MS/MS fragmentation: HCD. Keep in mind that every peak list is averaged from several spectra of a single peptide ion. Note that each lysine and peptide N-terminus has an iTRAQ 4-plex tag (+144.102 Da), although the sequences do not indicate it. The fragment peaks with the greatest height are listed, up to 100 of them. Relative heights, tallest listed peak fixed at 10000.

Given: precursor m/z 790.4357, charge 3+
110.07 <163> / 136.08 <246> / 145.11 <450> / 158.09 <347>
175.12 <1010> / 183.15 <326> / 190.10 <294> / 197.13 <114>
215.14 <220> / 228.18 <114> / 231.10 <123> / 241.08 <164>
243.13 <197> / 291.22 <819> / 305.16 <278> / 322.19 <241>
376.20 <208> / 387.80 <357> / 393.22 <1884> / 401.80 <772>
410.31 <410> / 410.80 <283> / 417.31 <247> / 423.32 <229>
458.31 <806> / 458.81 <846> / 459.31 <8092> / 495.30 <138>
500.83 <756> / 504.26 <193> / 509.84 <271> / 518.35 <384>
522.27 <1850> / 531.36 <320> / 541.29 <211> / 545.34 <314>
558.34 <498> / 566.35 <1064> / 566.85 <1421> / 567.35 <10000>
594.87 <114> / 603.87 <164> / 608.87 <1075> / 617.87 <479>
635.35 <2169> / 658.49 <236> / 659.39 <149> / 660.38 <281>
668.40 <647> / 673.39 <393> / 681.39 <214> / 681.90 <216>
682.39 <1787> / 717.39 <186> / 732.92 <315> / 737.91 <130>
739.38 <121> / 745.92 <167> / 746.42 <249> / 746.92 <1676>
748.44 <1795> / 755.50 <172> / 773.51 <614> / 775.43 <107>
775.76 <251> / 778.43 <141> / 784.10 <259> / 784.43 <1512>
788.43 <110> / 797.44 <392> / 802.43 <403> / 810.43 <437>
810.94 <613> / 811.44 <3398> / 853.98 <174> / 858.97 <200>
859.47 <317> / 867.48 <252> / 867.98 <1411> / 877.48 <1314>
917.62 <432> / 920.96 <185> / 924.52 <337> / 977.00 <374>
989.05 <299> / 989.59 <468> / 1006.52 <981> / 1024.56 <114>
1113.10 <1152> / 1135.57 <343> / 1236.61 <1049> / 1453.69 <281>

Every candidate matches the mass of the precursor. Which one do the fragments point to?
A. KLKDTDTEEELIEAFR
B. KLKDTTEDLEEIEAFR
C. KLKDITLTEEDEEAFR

A, peptide KLKDTDTEEELIEAFR. Number of matched b and y ions: 25 for A, 17 for B and 12 for C.

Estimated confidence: secure, 99%
Ions assigned: b6^2 = 567.35; b4^2 = 459.31; b10^2 = 811.44; y5 = 635.35; y3 = 393.22; y4 = 522.27; y6 = 748.44; b8^2 = 682.39; b9^2 = 746.92; prec-H2O^3 = 784.43; b11^2 = 867.98; y7 = 877.48; b7-H2O^2 = 608.87; y10 = 1236.61; y1 = 175.12; y8 = 1006.52; b3^2 = 401.80; b5-H2O^2 = 500.83; b6-H2O^2 = 558.34; b7^2 = 617.87; tag ion = 145.11; b4 = 917.62; b10-H2O^2 = 802.43; b8-H2O^2 = 673.39; y15^2 = 977.00; y1-NH3 = 158.09; y9 = 1135.57; b12^2 = 924.52; y7-H2O = 859.47; b13^2 = 989.05; y2-NH3 = 305.16; b5^2 = 509.84; b1 = 417.31; y2 = 322.19; int. EL-CO = 215.14; y3-NH3 = 376.20; b11-H2O^2 = 858.97; int. EL = 243.13; y4-H2O = 504.26; b9-H2O^2 = 737.91; int. TE = 231.10; b14^2 = 1024.56